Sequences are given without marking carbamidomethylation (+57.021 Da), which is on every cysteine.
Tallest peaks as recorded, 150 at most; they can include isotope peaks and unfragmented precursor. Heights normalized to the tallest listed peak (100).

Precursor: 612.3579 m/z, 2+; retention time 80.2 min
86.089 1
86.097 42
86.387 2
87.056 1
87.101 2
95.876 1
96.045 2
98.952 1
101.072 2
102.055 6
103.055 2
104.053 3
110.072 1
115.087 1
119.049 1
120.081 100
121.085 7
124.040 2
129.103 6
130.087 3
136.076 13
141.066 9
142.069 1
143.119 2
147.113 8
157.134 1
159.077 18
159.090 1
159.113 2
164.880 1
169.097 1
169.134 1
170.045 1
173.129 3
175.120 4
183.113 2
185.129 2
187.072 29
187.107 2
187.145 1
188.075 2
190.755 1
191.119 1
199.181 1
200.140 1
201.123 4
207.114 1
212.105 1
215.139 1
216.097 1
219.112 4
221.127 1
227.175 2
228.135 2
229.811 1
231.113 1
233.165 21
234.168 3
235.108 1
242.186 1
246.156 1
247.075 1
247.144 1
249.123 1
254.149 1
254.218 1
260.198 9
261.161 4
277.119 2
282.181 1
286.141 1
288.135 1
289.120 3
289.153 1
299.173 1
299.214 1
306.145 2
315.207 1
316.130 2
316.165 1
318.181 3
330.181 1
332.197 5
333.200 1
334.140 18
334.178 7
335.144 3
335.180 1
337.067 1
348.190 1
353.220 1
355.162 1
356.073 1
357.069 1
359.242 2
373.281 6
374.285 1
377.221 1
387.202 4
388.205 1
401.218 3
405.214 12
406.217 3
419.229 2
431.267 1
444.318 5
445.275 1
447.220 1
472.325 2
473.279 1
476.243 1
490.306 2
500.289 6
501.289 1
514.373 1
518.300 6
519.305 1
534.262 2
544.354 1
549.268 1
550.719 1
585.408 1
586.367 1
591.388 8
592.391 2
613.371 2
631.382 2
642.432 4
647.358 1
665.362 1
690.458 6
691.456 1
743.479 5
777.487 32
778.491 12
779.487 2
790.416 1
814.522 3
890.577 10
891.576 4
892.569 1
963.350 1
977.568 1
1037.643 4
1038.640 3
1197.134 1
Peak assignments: 147.113: y1; 260.198: y2; 373.281: y3; 444.318: y4; 591.388: y5; 690.458: y6; 777.487: y7; 890.577: y8; 1037.643: y9; 187.072: b2; 334.140: b3; 534.262: b5; 129.103: y1-H2O; 130.087: y1-NH3; 242.186: y2-H2O; 316.130: b3-H2O; 159.077: a2; 306.145: a3; 157.134: internal AL-CO; 159.113: internal SV-CO; 169.097: internal SV-H2O; 173.129: internal IS-CO; 183.113: internal IS-H2O; 185.129: internal AL; 187.107: internal SV; 191.119: internal FA-CO; 199.181: internal LL-CO; 201.123: internal IS; 219.112: internal FA; 227.175: internal LL; 233.165: internal FI-CO; 247.144: internal VF; 249.123: internal EF-CO; 261.161: internal FI; 277.119: internal EF; 316.165: internal SVF-H2O; 318.181: internal VFA; 330.181: internal FIS-H2O; 332.197: internal FAL; 334.178: internal SVF; 348.190: internal FIS; 405.214: internal SVFA; 431.267: internal VFAL; 86.097: imm(L/I); 102.055: imm(E); 120.081: imm(F); 87.101: imm(L/I) 13C; 121.085: imm(F) 13C; 188.075: b2 13C; 234.168: internal FI-CO 13C; 333.200: internal FAL 13C; 335.144: b3 13C; 335.180: internal SVF 13C; 374.285: y3 13C; 406.217: internal SVFA 13C; 592.391: y5 13C; 691.456: y6 13C; 778.491: y7 13C; 891.576: y8 13C; 1038.640: y9 13C
Sequence: GEFISVFALLK (near certain, 99%)
Mods: none
Monoisotopic mass: 1222.6962 Da
Matched intensity: 75%
Bonds covered: 9 of 10
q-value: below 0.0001
Neutral mass: 1222.701 Da
Likely also present: VGLTNYAAAYATGLLLAR/3 at m/z 613.35, with 175.120: y1; 246.156: y2; 359.242: y3; 472.325: y4; 585.408: y5; 642.432: y6; 743.479: y7; 790.416: b8; 814.522: y8

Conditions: Cleaved with trypsin. The method of fragmentation was HCD.